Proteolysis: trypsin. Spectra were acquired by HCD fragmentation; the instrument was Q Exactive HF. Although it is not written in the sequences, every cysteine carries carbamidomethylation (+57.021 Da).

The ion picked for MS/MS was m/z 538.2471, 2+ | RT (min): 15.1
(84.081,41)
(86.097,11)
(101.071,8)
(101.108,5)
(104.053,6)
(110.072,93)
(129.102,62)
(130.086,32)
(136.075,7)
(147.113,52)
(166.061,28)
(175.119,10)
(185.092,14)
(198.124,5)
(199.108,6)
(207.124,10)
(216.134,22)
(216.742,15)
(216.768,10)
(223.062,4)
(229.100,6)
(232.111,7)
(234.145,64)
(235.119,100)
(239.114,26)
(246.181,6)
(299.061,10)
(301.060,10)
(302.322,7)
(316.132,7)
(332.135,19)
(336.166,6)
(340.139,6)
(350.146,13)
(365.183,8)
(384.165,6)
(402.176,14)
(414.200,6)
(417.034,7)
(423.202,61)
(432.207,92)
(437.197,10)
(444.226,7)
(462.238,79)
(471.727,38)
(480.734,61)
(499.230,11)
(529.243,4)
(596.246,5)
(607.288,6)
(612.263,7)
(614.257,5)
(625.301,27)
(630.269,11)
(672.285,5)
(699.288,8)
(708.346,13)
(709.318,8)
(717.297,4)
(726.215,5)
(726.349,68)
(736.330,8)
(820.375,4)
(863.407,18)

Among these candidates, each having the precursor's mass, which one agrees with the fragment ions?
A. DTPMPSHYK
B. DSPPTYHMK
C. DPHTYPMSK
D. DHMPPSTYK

Answer: C (DPHTYPMSK).

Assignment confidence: very high
Peak labels: y1 147.113; y2 234.145; y3 365.183; y4 462.238; y5 625.301; y6 726.349; y7 863.407; y7(2+) 432.207; y8(2+) 480.734; b3 350.146; b5 614.257; y1-H2O 129.102; y1-NH3 130.086; y2-H2O 216.134; y4-H2O 444.226; y5-H2O 607.288; y6-NH3 709.318; y7-H2O(2+) 423.202; y8-H2O(2+) 471.727; b3-H2O 332.135; b5-H2O 596.246; a2 185.092; parent-H2O(2+) 529.243; internal PH-CO 207.124; internal PM 229.100; internal PH 235.119; internal HT 239.114; internal PMS 316.132; internal PHT 336.166; internal HTY-H2O 384.165; internal HTY 402.176; internal PHTY 499.230; K-NH3 immonium 84.081; K immonium 101.108; M immonium 104.053; H immonium 110.072; Y immonium 136.075